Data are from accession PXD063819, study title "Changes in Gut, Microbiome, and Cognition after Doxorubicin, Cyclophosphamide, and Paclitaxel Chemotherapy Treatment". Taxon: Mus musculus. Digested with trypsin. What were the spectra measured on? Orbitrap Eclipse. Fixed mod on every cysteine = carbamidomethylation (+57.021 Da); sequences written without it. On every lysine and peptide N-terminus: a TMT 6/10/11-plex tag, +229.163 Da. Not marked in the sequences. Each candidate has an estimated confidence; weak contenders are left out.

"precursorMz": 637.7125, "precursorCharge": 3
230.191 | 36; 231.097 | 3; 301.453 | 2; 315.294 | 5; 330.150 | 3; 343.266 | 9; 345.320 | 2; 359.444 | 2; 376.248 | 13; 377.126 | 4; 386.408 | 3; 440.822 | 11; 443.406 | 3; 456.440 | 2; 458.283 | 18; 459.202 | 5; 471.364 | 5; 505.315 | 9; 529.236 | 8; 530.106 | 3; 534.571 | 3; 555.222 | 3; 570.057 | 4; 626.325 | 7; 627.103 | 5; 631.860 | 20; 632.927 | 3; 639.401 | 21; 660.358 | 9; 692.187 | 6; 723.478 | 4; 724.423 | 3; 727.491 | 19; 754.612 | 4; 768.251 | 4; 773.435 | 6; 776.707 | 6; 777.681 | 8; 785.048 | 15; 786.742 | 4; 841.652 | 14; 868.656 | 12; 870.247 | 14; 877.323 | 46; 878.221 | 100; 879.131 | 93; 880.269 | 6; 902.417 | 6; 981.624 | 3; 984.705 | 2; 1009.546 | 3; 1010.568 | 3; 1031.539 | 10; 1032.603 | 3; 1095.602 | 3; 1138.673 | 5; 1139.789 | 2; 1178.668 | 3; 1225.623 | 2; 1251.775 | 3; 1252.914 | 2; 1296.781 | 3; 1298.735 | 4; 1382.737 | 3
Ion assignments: y3++ +FKK = 440.822, y4++ +E = 505.315, y5 +E = 1138.673, y6 +L = 1251.775, b1 +L = 343.266, b2 +D = 458.283, b4 +AM = 660.358, b5 +L = 773.435, b7 +EE = 1031.539
Proposed sequence: LDAMLEEFKK - probable
Modified residues: only the fixed ones
Calculated mass: 1910.1156 Da
Neutral mass: 1910.116 Da
Stretches of unproven order: A3-M4, F8-K10